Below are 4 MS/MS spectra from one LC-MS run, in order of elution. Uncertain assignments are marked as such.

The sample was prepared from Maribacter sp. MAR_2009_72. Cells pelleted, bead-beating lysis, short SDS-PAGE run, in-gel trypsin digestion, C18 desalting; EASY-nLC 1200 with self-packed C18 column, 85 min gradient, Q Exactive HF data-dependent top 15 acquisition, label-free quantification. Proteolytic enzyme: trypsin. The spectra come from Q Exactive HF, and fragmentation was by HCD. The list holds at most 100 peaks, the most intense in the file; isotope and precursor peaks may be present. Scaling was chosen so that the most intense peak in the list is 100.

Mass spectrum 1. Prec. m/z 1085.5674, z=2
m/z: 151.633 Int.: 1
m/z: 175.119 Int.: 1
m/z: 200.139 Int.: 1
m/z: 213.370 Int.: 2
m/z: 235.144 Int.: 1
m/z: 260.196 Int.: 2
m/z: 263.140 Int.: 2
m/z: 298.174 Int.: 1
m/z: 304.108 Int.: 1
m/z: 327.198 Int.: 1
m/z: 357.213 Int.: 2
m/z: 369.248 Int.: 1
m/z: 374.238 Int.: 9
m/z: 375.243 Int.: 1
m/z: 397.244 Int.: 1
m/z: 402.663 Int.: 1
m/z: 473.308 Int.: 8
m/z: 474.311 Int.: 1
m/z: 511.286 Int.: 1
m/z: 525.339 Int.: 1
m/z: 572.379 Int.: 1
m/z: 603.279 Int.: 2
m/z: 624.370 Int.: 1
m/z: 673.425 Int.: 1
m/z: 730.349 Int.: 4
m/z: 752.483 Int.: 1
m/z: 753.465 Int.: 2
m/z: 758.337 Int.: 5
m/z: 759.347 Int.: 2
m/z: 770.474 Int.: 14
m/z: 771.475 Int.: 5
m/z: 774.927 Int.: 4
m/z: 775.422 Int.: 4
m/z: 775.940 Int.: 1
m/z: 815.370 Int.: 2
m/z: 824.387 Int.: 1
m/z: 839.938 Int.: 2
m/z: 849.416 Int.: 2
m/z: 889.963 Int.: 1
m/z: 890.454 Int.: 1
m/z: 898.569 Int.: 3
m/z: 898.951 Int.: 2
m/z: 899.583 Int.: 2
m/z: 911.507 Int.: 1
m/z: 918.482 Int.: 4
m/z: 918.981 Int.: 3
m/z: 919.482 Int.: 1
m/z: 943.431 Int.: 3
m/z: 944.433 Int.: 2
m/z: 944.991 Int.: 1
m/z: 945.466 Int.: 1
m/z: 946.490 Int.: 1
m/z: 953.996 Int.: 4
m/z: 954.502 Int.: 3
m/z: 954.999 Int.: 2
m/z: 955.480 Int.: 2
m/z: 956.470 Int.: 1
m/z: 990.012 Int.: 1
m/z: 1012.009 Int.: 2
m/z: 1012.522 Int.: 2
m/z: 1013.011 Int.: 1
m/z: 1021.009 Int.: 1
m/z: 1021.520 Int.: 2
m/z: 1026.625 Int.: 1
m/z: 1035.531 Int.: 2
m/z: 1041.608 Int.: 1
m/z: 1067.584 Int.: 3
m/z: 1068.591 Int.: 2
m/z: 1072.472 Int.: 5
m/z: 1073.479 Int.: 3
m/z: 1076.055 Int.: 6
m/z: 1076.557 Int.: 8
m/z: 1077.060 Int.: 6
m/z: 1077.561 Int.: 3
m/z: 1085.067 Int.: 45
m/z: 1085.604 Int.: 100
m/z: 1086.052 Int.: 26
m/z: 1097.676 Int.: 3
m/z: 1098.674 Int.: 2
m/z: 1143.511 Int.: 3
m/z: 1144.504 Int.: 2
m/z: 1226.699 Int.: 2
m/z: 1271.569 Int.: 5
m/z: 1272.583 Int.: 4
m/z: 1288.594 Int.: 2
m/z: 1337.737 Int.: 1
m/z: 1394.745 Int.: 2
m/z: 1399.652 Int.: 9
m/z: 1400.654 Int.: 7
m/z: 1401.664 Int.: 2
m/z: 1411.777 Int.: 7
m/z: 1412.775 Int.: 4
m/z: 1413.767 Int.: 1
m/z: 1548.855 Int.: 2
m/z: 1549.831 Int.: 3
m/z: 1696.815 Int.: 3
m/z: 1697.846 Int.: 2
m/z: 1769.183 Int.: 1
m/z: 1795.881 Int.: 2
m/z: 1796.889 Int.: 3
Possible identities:
1) VYAGTEHGQEAQKPTVVNLK as its M+1 isotope (confident, 99%)
What each peak is: precursor²⁺ (1085.067) | y7 (770.474) | b13 (1399.652) | y3 (374.238) | y4 (473.308) | precursor-H2O²⁺ iso1 (1076.557) | y13 (1411.777) | b13 iso1 (1400.654) | precursor-H2O²⁺ iso2 (1077.060) | precursor-H2O²⁺ (1076.055) | b10 (1072.472) | b12 (1271.569) | b7 (758.337) | y7 iso1 (771.475) | y14²⁺ (774.927) | b12 iso1 (1272.583) | y13 iso1 (1412.775) | a7 (730.349) | y14²⁺ iso1 (775.422) | y18²⁺ (953.996) | y17²⁺ (918.482) | y10 (1097.676) | b17 iso1 (1796.889) | y18²⁺ iso1 (954.502) | b9 (943.431) | precursor-H2O²⁺ iso3 (1077.561) | y8 (898.569) | b11 (1143.511) | b16 (1696.815) | y17²⁺ iso1 (918.981) | b10 iso1 (1073.479) | y11 (1226.699) | b17 (1795.881) | b2 (263.140) | y3-NH3 (357.213) | b19²⁺ (1012.009) | y14 (1548.855) | b13 iso2 (1401.664) | y7-NH3 (753.465) | y2 (260.196) | y10 iso1 (1098.674) | y19²⁺ (1035.531) | b9 iso1 (944.433) | y18²⁺ iso2 (954.999) | b8 (815.370) | b18²⁺ (955.480) | b6-H2O (603.279) | y13-NH3 (1394.745) | y18-H2O²⁺ (944.991) | internal PTVV (397.244) | y5 (572.379) | y4 iso1 (474.311) | internal PTVVN (511.286) | internal PTV (298.174) | a2 (235.144) | internal PTVVNL (624.370) | y17²⁺ iso2 (919.482) | y16²⁺ (889.963) | y12-NH3 (1337.737) | y9 (1026.625) | y3 iso1 (375.243) | y13 iso2 (1413.767) | y6 (673.425)

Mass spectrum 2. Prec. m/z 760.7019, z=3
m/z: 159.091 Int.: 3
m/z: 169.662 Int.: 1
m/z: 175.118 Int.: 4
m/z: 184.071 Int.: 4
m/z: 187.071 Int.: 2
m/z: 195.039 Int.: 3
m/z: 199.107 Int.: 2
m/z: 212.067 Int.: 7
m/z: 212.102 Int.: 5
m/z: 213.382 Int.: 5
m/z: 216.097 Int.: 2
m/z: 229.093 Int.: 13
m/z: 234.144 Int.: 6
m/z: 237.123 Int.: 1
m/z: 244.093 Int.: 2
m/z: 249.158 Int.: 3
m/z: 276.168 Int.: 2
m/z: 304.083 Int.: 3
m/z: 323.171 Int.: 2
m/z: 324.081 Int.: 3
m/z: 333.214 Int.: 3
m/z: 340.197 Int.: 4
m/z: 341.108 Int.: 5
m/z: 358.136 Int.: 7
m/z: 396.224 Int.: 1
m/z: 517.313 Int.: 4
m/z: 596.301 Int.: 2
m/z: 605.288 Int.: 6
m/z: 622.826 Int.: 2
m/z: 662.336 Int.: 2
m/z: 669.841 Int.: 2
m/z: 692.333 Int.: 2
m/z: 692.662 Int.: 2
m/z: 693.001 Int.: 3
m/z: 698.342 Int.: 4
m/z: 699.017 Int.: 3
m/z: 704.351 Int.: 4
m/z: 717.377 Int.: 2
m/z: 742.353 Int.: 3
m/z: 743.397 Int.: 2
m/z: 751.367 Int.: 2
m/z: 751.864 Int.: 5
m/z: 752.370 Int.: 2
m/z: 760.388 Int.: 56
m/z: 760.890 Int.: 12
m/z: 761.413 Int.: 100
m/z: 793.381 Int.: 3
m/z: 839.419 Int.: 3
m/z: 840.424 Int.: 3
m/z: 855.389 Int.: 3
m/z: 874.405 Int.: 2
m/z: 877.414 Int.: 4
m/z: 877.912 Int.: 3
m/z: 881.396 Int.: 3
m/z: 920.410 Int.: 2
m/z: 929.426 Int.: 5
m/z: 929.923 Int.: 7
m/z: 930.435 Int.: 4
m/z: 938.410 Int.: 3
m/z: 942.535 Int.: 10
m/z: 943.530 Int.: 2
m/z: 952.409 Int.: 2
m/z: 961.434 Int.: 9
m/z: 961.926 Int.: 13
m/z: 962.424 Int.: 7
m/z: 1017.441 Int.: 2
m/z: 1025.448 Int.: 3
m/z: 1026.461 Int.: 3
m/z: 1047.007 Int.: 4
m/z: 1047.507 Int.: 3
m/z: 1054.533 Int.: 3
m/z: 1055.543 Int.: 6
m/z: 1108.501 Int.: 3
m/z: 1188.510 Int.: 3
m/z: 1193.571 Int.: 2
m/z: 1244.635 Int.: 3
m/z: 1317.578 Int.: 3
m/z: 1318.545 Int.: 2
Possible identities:
1) ADPNKPM[Oxidation]NGPGEWNTAHIVSK as its M+1 isotope (leaning, 80%)
2) something else (doubtful, 20%)
What each peak is: y2 (234.144) | y9 (1055.543) | y16²⁺ (877.414) | y13²⁺ (698.342) | y19²⁺ (1047.007) | y19²⁺ iso1 (1047.507) | y3 (333.214) | y16²⁺ iso1 (877.912) | imm. W (159.091) | b2 (187.071) | y12²⁺ (669.841)

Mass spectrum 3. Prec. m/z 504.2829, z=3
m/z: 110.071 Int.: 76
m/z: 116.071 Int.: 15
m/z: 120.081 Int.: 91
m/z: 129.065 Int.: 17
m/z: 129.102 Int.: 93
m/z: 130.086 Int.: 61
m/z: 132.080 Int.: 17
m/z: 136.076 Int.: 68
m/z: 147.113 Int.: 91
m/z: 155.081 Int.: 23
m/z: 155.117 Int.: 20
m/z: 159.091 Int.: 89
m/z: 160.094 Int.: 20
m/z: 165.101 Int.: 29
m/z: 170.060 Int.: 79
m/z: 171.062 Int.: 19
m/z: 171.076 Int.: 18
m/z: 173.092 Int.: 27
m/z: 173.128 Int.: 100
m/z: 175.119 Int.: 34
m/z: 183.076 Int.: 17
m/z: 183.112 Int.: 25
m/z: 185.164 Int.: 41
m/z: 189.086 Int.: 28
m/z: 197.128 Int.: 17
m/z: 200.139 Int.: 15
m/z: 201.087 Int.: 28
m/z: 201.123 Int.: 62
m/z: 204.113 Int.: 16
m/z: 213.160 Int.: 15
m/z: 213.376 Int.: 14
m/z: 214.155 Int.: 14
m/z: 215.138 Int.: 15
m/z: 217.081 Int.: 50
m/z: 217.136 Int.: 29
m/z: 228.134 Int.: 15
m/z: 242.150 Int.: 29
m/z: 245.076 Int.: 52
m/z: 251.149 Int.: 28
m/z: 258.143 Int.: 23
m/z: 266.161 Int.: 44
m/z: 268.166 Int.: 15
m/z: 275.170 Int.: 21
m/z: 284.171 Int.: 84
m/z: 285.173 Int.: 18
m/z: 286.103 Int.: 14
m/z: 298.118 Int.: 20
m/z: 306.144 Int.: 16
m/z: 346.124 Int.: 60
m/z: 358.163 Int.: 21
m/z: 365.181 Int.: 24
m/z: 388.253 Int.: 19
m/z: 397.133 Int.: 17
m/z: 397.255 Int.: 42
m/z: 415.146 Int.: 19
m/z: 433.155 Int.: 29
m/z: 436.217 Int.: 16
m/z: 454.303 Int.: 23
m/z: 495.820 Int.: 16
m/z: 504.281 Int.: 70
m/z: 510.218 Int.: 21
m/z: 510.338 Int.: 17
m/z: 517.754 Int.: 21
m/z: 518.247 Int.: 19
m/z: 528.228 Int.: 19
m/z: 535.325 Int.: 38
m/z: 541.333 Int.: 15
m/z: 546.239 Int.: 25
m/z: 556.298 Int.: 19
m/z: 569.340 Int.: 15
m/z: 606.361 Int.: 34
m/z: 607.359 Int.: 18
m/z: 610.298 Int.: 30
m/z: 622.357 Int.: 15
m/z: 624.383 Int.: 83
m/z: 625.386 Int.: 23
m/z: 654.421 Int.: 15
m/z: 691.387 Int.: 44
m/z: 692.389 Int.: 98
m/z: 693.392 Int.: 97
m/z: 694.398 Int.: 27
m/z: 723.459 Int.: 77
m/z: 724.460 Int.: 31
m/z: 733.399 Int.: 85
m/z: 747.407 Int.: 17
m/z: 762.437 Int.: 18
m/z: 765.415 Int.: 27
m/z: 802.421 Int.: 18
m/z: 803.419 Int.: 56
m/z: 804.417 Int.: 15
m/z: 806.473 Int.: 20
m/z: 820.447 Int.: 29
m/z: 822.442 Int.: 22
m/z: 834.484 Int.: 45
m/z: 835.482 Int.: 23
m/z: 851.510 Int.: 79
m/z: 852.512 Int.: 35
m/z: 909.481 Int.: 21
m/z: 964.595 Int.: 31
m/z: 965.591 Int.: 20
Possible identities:
1) LSTDEIQVNIIHK as its M+1 isotope (confident, 99%)
What each peak is: a2 (173.128) | y1-H2O (129.102) | y1 (147.113) | y2 (284.171) | y5 (624.383) | y7 (851.510) | imm. H (110.071) | b2 (201.123) | y1-NH3 (130.086) | internal TDE (346.124) | y7-NH3 (834.484) | y2-H2O (266.161) | y3 (397.255) | y7 iso1 (852.512) | y8 (964.595) | internal STDE (433.155) | b2-H2O (183.112) | b5 (546.239) | y7-NH3 iso1 (835.482) | y5 iso1 (625.386) | internal DEI (358.163) | y8 iso1 (965.591) | a5 (518.247) | b5-H2O (528.228) | y2 iso1 (285.173) | y4 (510.338)

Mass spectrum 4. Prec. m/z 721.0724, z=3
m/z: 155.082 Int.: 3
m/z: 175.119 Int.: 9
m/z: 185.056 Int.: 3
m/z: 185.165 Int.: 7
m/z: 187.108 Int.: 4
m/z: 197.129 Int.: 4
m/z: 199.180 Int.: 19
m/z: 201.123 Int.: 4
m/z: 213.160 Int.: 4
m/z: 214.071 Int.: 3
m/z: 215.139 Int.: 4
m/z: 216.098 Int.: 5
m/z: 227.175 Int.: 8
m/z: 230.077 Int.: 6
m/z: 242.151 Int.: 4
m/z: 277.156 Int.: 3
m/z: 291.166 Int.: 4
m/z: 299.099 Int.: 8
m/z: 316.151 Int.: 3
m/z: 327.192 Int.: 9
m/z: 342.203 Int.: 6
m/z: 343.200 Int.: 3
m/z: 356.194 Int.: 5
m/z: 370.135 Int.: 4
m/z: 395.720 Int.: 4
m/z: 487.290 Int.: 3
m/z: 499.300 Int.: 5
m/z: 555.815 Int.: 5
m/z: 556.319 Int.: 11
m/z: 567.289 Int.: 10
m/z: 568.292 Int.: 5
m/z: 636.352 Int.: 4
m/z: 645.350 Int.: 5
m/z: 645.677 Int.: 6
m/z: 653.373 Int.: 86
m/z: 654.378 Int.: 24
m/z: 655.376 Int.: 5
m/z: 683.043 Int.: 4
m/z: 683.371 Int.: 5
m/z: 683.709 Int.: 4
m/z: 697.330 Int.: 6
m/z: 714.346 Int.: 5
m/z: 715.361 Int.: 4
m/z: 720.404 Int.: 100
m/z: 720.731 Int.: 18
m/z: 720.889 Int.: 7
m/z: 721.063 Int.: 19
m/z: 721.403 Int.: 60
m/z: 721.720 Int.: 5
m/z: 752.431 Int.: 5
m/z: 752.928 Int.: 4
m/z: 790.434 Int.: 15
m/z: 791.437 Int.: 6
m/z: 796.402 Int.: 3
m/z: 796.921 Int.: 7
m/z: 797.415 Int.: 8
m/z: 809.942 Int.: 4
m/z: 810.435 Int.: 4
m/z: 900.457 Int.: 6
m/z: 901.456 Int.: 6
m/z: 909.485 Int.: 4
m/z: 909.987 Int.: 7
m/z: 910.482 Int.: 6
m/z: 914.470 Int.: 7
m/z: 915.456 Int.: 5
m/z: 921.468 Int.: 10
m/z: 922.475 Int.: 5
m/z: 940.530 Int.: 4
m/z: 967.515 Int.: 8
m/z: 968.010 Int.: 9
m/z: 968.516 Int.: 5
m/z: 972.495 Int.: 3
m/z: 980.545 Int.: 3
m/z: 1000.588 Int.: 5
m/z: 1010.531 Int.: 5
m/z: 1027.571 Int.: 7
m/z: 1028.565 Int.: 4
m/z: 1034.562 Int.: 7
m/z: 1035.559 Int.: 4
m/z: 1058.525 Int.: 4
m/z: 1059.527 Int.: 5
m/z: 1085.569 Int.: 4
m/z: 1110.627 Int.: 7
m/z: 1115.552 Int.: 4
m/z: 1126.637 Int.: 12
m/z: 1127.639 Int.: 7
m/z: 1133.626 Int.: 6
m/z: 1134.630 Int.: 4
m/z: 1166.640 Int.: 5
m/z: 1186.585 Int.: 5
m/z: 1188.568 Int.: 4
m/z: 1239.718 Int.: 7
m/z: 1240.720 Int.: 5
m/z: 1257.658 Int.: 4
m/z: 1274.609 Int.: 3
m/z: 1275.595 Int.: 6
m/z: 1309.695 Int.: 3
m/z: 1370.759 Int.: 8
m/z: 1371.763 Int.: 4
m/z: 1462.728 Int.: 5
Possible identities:
1) LLDSLDKEIVIMHPGPINR as its M+1 isotope (confident, 99%)
What each peak is: y6 (653.373) | y6 iso1 (654.378) | a2 (199.180) | precursor³⁺ iso1 (721.063) | precursor³⁺ (720.731) | y7 (790.434) | b10 (1126.637) | y5 (556.319) | y8 (921.468) | y6²⁺ (327.192) | y1 (175.119) | y17²⁺ iso1 (968.010) | y17²⁺ (967.515) | b2 (227.175) | b12 (1370.759) | b8 (914.470) | y9 (1034.562) | b9 (1027.571) | b10 iso1 (1127.639) | b11 (1239.718) | internal IV-CO (185.165) | y16²⁺ (909.987) | b3 (342.203) | y10 (1133.626) | y7 iso1 (791.437) | y16²⁺ iso1 (910.482) | y13²⁺ (752.431) | y18³⁺ iso1 (683.371) | y6 iso2 (655.376) | b9-NH3 (1010.531) | y8 iso1 (922.475) | b11 iso1 (1240.720) | y4 (499.300) | y17²⁺ iso2 (968.516) | internal SL (201.123) | b12 iso1 (1371.763) | y10 iso1 (1134.630) | y7²⁺ (395.720) | y6-NH3 (636.352) | y9 iso1 (1035.559) | y18³⁺ iso2 (683.709) | b9 iso1 (1028.565) | y18³⁺ (683.043) | y13²⁺ iso1 (752.928) | internal IV (213.160) | y14²⁺ (809.942) | internal PG (155.082) | internal LDS (316.151)